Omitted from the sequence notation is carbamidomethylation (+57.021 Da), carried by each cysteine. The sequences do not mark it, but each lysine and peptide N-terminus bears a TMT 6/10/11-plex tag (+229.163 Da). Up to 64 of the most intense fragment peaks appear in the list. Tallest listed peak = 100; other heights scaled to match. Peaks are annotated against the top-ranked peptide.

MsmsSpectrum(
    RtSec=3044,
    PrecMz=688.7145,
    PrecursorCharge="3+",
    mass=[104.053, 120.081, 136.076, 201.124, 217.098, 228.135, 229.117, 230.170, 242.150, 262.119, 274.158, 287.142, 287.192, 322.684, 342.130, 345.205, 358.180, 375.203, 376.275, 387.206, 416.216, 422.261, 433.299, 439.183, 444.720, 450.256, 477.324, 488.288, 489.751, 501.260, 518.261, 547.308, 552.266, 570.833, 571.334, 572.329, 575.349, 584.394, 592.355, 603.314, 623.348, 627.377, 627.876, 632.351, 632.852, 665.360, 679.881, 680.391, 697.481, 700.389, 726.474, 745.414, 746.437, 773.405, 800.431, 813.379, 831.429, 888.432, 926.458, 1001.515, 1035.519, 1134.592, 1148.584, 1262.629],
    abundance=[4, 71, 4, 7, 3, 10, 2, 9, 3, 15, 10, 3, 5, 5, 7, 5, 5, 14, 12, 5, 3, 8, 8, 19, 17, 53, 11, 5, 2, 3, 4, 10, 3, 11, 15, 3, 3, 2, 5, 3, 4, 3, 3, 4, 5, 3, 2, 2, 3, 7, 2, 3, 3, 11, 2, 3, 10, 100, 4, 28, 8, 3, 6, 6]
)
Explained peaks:
mz,ion
120.081,imm F
376.275,y1
477.324,y2
831.429,b5
230.170,intact tag
1035.519,b7
700.389,b4
592.355,y3
345.205,y4²⁺
104.053,imm M
1134.592,b8
800.431,y5-NH3
Potential peptides:
1. EPPFMFGVLQPN(+0.98)TK, 95%
PTMs: deamidation on N12; Molecular formula: C91[13C]8H152N18[15N]2O25S; Calculated monoisotopic mass: 2063.1167 Da; Matched intensity: 24%; Cleavages seen: 8 of 13; Precursor neutral mass: 2063.122 Da

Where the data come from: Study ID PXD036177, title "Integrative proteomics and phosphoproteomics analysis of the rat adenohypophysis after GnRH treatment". Sample species: Rattus norvegicus. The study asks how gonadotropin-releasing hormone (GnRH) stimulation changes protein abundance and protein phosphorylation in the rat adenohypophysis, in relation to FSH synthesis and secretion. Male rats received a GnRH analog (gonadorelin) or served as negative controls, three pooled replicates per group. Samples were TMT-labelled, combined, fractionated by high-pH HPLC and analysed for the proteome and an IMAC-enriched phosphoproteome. Sample details: material: adenohypophysis; multiplexed conditions: negative control and GnRH (gonadorelin) treated. Proteins were subjected to digestion with trypsin. The fragmentation method was HCD, and the measurements were made on Q Exactive HF.